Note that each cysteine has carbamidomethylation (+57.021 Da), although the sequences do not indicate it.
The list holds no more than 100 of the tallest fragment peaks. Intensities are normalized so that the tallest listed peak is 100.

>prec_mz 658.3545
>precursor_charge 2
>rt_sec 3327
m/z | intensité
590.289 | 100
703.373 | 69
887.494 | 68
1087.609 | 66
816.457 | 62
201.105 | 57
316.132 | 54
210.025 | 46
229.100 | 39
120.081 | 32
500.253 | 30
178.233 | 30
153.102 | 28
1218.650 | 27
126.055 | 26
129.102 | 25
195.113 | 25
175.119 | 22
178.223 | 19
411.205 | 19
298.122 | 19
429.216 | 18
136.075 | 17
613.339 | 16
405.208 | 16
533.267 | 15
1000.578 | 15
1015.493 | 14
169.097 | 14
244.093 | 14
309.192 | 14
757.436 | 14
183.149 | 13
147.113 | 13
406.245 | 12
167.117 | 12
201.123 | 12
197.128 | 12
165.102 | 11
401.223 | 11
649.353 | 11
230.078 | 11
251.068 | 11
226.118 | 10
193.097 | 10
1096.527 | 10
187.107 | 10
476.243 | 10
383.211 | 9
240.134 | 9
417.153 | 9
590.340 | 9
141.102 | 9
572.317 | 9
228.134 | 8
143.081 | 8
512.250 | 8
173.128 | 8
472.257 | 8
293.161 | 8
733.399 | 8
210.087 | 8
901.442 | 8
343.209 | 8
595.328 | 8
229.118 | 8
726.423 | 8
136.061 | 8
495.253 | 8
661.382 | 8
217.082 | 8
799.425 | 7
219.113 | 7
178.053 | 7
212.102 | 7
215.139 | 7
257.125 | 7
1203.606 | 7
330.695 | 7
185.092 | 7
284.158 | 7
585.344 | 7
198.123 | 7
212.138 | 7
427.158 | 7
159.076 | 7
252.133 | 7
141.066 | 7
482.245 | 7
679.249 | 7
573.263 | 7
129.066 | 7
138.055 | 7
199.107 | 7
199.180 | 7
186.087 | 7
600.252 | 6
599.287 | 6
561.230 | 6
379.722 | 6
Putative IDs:
  PMSLALLGGAGNSK - firm, 99%
Modifications: none | Molecular formula: C56H98N16O18S | Matched intensity: 53% | Observed mass: 1314.694 Da | Peptide ends: one end was not made by the enzyme | Order not shown by the fragments: G11-S13
Explained peaks:
int GA: 129.066
y1-H2O: 129.102
y1: 147.113
int SL-CO: 173.128
int GGA: 186.087
a2: 201.105
int SL: 201.123
int LGG: 228.134
b2: 229.100
b3-H2O: 298.122
b3: 316.132
a4: 401.223
y4: 405.208
b4-H2O: 411.205
b4: 429.216
a5: 472.257
y5: 476.243
b5-H2O: 482.245
b5: 500.253
y6: 533.267
y7-NH3: 573.263
a6: 585.344
y7: 590.289
b6-H2O: 595.328
b6: 613.339
parent-H2O(2+): 649.353
y8: 703.373
b7: 726.423
y9-NH3: 799.425
y9: 816.457
y10: 887.494
y11: 1000.578
y12: 1087.609
y13: 1218.650

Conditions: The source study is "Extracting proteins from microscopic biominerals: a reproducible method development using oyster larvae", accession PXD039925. The sample analysed here came from Magallana hongkongensis. Sample conditions: material: larval shell; time: larva. Cleavage enzyme: trypsin. The fragmentation method was HCD, and the measurements were made on Orbitrap Fusion Lumos.